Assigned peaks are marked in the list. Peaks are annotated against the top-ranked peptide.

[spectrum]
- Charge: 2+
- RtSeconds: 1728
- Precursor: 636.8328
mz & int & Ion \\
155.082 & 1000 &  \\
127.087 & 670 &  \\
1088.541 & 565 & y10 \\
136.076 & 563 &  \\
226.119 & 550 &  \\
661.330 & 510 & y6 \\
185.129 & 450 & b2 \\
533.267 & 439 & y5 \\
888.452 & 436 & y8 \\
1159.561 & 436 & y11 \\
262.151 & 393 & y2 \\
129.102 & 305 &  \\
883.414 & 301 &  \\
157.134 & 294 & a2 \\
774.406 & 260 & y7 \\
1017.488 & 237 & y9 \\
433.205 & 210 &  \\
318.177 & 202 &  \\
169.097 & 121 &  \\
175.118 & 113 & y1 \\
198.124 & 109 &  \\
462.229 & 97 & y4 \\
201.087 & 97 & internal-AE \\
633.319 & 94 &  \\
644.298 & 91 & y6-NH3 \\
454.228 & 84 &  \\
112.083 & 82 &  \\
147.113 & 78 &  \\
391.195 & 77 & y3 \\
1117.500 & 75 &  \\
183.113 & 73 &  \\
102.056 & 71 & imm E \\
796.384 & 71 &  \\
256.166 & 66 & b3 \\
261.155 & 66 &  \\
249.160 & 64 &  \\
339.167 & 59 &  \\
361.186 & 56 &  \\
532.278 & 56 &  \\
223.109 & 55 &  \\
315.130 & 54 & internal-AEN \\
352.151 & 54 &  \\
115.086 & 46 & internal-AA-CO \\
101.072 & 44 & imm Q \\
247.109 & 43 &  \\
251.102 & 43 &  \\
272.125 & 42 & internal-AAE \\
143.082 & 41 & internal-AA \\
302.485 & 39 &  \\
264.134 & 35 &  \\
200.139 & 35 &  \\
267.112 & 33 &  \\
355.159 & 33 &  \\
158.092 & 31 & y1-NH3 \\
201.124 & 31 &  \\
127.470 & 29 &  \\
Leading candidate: IAAENLQAAESR
Estimated confidence: very strong
Elemental formula: C52H89N17O20
Calculated mass: 1271.6470 Da
Error: +3.2 ppm
Share of listed intensity explained: 48%
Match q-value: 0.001
Specificity: one end was not made by the enzyme
Order not shown by the fragments: none

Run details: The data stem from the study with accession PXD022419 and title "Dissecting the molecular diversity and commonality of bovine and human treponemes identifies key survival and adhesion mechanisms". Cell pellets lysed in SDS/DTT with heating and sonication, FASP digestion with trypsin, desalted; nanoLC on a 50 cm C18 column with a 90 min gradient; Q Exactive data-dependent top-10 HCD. Protease used: trypsin. Which instrument? Q Exactive.